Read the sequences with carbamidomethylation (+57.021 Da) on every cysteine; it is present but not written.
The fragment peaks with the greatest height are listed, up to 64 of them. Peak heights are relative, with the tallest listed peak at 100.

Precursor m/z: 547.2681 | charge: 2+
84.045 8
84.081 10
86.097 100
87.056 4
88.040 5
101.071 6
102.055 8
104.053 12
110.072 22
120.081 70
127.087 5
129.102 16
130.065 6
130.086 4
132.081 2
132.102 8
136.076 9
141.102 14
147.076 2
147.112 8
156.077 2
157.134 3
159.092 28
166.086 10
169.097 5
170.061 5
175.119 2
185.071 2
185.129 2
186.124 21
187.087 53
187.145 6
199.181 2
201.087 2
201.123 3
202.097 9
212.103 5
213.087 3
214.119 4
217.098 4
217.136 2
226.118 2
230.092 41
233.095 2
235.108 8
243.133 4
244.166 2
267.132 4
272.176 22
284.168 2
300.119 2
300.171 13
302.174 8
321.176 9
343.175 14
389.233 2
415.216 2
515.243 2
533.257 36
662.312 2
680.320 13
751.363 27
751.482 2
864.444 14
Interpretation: [Carbamyl]-WLAFPDSSK [fairly high, 90%]
Molecular formula: C51H72N12O15
Monoisotopic mass: 1092.5240 Da
Explained intensity: 58%
Bonds covered: 6 of 8
Precursor neutral mass: 1092.522 Da
Stretches of unproven order: P5-D6
Matched peaks: {"imm K-NH3": 84.081, "imm L/I": 86.097, "imm D": 88.040, "imm F": 120.081, "y1-H2O": 129.102, "y1-NH3": 130.086, "y1": 147.112, "LA-CO internal": 157.134, "imm W": 159.092, "LA internal": 185.129, "a1": 202.097, "PD internal": 213.087, "b1": 230.092, "y5^2+": 267.132, "PDS internal": 300.119, "y3": 321.176, "b2": 343.175, "y5-H2O": 515.243, "y5": 533.257, "y6-H2O": 662.312, "y6": 680.320, "y7": 751.363, "y8": 864.444}

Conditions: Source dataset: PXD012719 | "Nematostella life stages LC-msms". The sample derives from Nematostella vectensis. Proteins were cut into peptides with trypsin. The experiment used Q Exactive as its mass spectrometer. The software merged each recognised isotope cluster into one peak at charge 1.